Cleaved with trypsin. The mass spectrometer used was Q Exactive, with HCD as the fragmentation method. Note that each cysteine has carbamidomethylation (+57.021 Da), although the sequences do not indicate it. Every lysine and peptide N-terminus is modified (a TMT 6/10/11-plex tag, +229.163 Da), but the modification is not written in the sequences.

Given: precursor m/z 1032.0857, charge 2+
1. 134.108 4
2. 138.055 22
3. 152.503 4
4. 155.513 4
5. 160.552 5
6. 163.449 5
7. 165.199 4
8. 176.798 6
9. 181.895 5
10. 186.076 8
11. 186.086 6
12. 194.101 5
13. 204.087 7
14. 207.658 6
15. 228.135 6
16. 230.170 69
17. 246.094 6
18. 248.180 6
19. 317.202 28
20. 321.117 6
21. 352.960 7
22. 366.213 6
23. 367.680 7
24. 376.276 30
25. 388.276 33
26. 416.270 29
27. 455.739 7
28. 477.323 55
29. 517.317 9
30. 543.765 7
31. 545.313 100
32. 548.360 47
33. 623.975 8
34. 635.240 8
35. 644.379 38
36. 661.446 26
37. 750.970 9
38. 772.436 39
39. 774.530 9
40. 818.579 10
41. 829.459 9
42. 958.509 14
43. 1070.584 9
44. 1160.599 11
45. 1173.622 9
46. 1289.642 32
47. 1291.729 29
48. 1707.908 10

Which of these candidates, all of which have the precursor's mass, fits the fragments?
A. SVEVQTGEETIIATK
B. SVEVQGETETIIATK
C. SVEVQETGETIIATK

Answer: B

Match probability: 98%
Fragment annotation:
376.276  y1
477.323  y2
548.360  y3
661.446  y4
774.530  y5
1291.729  y10
317.202  b1
416.270  b2
545.313  b3
644.379  b4
772.436  b5
829.459  b6
958.509  b7
1289.642  b10
388.276  a2
517.317  a3
186.086  QG internal
228.135  VQ internal
230.170  intact tag